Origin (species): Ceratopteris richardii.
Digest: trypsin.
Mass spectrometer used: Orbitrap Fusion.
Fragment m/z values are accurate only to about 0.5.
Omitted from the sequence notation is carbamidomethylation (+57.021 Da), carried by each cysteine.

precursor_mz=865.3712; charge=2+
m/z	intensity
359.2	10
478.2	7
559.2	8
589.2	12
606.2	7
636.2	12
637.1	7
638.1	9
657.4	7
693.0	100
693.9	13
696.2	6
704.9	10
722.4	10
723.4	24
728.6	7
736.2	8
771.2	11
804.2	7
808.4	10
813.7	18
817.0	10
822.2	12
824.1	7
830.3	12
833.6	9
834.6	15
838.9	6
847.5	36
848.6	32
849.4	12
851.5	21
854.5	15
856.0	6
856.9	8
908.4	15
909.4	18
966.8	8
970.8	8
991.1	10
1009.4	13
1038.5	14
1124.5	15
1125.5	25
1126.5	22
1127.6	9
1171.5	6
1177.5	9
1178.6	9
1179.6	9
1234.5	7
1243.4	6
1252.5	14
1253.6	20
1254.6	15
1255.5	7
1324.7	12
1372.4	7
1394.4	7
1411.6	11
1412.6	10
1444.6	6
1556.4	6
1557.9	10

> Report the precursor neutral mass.
By the relation M = (m/z − 1.00728) × 2, M is 1728.728 Da.

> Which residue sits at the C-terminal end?
R, that is, arginine.

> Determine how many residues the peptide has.
16 amino acid residues.

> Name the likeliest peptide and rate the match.
DGM(ox)SAQSEGEYAEALR (99%)

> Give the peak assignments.
359.2: y3; 559.2: y5; 722.4: y6; 851.5: y7; 908.4: y8; 1124.5: y10; 1252.5: y11; 478.2: b5; 606.2: b6; 822.2: b8; 1171.5: b11; 1234.5: y11-18; 589.2: b6-17; 804.2: b8-18